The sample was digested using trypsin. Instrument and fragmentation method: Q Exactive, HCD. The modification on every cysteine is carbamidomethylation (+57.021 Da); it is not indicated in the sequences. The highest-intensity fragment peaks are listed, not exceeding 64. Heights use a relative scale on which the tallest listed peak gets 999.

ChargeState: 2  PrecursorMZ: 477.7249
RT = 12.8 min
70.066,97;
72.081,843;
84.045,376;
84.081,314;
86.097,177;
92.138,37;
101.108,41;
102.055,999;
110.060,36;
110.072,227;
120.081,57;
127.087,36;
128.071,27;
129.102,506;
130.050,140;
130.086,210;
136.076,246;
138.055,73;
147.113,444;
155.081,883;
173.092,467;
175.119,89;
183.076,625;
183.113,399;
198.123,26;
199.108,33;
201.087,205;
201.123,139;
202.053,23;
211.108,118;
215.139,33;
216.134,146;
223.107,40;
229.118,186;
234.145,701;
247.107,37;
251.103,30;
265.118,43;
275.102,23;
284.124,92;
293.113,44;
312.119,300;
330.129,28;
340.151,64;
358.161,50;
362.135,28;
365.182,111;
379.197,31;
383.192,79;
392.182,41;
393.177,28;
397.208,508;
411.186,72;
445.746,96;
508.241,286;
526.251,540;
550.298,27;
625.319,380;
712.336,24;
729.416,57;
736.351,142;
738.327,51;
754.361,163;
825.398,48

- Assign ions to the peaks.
  147.113,y1 +K
234.145,y2 +S
397.208,y3 +Y
526.251,y4 +E
625.319,y5 +V
754.361,y6 +Q(+0.98)
825.398,y7 +A
201.087,b2 +EA
330.129,b3 +Q(+0.98)
129.102,y1-H2O
130.086,y1-NH3
216.134,y2-H2O
379.197,y3-H2O
508.241,y4-H2O
736.351,y6-H2O
183.076,b2-H2O
312.119,b3-H2O
411.186,b4-H2O
102.055,a1
173.092,a2
201.123,Q(+0.98)V-CO internal
223.107,YS-CO internal
229.118,Q(+0.98)V internal
251.103,YS internal
265.118,EY-CO internal
275.102,EY-H2O internal
293.113,EY internal
340.151,Q(+0.98)VE-H2O internal
358.161,Q(+0.98)VE internal
392.182,VEY internal
72.081,V immonium
84.045,E-H2O immonium
84.081,K-NH3 immonium
101.108,K immonium
136.076,Y immonium

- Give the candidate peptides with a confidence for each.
  EAQ(+0.98)VEYSK
Chance of being right: 99%

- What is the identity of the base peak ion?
  That's a1 at m/z 102.055, in other words the first residue (E), charge 1+, minus CO.

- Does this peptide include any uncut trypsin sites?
  Zero.

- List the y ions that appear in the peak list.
  y1, y2, y3, y4, y5, y6 and y7.